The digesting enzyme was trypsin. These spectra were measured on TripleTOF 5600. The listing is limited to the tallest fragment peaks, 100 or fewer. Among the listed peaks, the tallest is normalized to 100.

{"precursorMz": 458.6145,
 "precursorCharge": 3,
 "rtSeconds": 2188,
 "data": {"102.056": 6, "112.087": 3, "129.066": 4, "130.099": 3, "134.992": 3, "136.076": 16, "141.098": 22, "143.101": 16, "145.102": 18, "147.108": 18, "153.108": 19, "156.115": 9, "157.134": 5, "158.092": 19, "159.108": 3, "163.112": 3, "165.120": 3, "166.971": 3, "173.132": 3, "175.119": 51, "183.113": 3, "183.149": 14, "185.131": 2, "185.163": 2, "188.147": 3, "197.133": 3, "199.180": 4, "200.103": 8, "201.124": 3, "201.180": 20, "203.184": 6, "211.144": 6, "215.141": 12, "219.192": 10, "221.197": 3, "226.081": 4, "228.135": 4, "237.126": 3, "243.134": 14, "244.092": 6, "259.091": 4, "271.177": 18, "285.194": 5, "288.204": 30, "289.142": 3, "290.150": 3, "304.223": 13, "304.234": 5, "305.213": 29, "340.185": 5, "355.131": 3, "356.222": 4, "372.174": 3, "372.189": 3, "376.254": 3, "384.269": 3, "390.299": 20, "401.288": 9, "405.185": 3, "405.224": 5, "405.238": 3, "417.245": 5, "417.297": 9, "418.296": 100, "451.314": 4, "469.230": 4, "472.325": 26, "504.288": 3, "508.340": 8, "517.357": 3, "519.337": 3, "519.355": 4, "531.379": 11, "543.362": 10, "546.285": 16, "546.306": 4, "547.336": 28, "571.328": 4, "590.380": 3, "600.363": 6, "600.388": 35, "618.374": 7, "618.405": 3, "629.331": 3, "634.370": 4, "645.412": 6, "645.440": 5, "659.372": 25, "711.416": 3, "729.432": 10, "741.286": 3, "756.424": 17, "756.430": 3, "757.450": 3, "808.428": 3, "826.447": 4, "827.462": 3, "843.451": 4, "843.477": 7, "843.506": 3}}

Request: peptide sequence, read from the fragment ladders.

Precursor: m/z 458.6145; charge: 3+; neutral mass: 1372.822 Da.

Series: y; read from: C-terminus; start: water plus a proton (19.018):
y1 175.119: +156.101 = R
y2 288.204: +113.085 = L/I
y3 401.288: +113.084 = L/I
y4 472.325: +71.037 = A
y5 543.362: +71.037 = A
y6 600.388: +57.026 = G
y7 729.432: +129.044 = E
y8 843.477: +114.045 = N
The last y ion falls 530.35 short of MH+, which corresponds to a gap, not read here

The b-ion series, read from the N-terminus, with a start of 1.007 (one proton):
b1 418.296: +417.289 = L/I with the terminal +304.21
b2 531.379: +113.083 = L/I
b3 645.412: +114.033 = N

The spectrum is assigned to [iTRAQ8plex]-IINEGAAILR, calculated mass 1372.835 Da. Note that the steps do not separate L from I.

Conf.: fairly high
Explained peaks: 175.119 y1, 288.204 y2, 401.288 y3, 472.325 y4, 543.362 y5, 600.388 y6, 729.432 y7, 843.477 y8, 418.296 b1, 531.379 b2, 645.412 b3, 158.092 y1-NH3, 271.177 y2-NH3, 711.416 y7-H2O, 826.447 y8-NH3, 757.450 b4-NH3, 390.299 a1, 200.103 int GAA, 102.056 Imm-E, 112.087 Imm-R-NH3, 305.213 whole tag